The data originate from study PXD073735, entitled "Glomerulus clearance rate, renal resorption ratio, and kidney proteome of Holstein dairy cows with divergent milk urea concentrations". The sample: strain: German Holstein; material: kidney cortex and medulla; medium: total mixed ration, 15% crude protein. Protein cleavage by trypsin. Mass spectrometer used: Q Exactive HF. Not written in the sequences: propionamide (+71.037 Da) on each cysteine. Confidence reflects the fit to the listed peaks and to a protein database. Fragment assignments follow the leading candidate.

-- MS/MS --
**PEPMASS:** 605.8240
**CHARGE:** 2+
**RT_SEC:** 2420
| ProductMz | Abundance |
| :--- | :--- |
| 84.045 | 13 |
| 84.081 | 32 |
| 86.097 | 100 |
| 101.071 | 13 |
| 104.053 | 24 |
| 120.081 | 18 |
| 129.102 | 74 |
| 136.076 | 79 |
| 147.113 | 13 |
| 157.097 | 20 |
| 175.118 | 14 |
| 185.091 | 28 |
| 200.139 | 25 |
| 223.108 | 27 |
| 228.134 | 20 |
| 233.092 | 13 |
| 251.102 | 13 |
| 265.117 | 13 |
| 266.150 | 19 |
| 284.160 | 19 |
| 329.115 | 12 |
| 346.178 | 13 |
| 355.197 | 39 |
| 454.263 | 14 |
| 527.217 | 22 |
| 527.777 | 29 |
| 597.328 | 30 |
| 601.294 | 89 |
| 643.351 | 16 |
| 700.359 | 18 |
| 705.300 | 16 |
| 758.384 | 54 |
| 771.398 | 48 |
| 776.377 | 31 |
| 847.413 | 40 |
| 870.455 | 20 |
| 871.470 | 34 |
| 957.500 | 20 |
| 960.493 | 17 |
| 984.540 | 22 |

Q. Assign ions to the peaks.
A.
- 601.294: y5
- 129.102: a2
- 771.398: y7
- 355.197: internal PSVA
- 527.777: y10^2
- 157.097: b2
- 870.455: y8
- 957.500: y9
- 284.160: internal VPS
- 266.150: internal VPS-H2O
- 700.359: y6
- 454.263: internal PSVAV
- 175.118: y1
- 84.045: immonium E-H2O

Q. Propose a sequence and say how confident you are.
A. GVPSVAVPEEAR
Confidence: 99%

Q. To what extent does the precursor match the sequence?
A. Computed m/z 605.8250, giving -1.6 ppm error.